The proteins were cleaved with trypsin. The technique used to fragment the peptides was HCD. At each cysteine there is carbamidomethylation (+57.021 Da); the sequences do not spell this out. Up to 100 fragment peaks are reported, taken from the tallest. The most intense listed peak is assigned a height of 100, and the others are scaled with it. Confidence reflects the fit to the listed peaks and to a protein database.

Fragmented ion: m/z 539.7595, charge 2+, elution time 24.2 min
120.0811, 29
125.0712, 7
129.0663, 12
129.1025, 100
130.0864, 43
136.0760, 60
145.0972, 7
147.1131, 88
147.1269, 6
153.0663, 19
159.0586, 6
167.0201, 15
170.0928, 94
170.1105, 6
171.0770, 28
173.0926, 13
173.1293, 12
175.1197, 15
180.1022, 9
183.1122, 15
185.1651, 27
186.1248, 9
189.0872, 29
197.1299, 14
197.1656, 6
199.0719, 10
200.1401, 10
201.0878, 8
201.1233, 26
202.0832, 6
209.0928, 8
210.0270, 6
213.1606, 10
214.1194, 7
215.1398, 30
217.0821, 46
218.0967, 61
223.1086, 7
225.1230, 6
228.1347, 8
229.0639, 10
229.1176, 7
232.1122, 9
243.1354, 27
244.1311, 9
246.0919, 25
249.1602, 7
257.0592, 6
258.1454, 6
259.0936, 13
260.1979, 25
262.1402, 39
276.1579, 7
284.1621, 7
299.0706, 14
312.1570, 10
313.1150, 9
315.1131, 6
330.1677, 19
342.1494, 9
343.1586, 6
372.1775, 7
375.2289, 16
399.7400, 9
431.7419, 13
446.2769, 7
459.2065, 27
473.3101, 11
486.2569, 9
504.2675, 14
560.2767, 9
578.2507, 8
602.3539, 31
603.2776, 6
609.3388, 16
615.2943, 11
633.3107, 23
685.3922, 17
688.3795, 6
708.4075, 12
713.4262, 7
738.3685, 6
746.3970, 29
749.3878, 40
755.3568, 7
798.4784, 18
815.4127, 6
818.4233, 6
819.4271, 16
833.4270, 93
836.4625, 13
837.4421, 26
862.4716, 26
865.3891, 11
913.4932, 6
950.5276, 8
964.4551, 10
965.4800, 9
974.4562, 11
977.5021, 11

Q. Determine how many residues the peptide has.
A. It has 9 residues.

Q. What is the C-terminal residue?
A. Lysine, symbol K.

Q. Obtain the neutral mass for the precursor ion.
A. The expression (m/z − 1.00728) × 2 evaluates to 1077.504 Da.

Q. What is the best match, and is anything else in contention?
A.
1. NMSLEEIDK 0.99

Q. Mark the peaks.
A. 147.1131 [y1] | 262.1402 [y2] | 375.2289 [y3] | 504.2675 [y4] | 633.3107 [y5] | 746.3970 [y6] | 833.4270 [y7] | 246.0919 [b2] | 129.1025 [y1-H2O] | 130.0864 [y1-NH3] | 244.1311 [y2-H2O] | 486.2569 [y4-H2O] | 615.2943 [y5-H2O] | 815.4127 [y7-H2O] | 229.0639 [b2-NH3] | 315.1131 [b3-H2O] | 218.0967 [a2] | 312.1570 [int SLE-H2O] | 330.1677 [int SLE] | 372.1775 [int LEE] | 459.2065 [int SLEE]
Looks chimeric with: LEQVYSIAR (2+), giving 175.1197 [y1] | 243.1354 [b2] | 446.2769 [y4] | 609.3388 [y5] | 708.4075 [y6] | 836.4625 [y7]